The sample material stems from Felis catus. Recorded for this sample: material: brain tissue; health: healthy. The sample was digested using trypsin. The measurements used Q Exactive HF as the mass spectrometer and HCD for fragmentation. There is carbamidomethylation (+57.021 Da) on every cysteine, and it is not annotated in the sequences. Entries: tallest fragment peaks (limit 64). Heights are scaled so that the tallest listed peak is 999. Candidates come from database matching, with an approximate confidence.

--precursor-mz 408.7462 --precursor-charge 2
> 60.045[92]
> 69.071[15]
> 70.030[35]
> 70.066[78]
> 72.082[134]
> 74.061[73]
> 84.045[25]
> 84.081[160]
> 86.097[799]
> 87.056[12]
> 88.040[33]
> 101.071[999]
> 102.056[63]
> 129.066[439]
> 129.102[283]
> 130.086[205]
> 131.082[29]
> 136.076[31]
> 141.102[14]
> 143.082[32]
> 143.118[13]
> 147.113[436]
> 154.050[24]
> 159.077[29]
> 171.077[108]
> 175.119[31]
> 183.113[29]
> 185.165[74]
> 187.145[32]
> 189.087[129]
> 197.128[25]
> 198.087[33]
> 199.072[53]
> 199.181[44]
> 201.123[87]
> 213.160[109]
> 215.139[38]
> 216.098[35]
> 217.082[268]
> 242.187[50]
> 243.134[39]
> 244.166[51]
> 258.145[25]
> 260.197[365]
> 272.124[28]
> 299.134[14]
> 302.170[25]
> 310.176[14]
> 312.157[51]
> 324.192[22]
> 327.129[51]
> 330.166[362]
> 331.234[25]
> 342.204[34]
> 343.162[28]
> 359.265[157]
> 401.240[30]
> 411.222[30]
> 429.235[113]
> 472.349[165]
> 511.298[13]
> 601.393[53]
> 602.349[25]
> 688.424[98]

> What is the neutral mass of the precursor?
Subtract 1.00728 from the m/z and multiply the result by 2: 815.478 Da.

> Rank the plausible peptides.
GASEIVLK
ID confidence: confident

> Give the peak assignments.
{"101.071": "a2", "86.097": "imm L/I", "129.066": "b2", "147.113": "y1", "260.197": "y2", "330.166": "int. SEI", "129.102": "y1-H2O", "217.082": "int. SE", "130.086": "y1-NH3", "472.349": "y4", "84.081": "imm K-NH3", "359.265": "y3", "72.082": "imm V", "189.087": "int. SE-CO", "429.235": "int. SEIV", "213.160": "int. IV", "688.424": "y6", "60.045": "imm S", "185.165": "int. IV-CO", "102.056": "imm E", "199.072": "int. SE-H2O", "601.393": "y5", "327.129": "b4-H2O", "312.157": "int. SEI-H2O", "242.187": "y2-H2O", "243.134": "int. EI", "215.139": "int. EI-CO", "216.098": "b3", "342.204": "int. EIV", "198.087": "b3-H2O", "159.077": "int. AS", "131.082": "int. AS-CO", "84.045": "imm E-H2O", "324.192": "int. EIV-H2O"}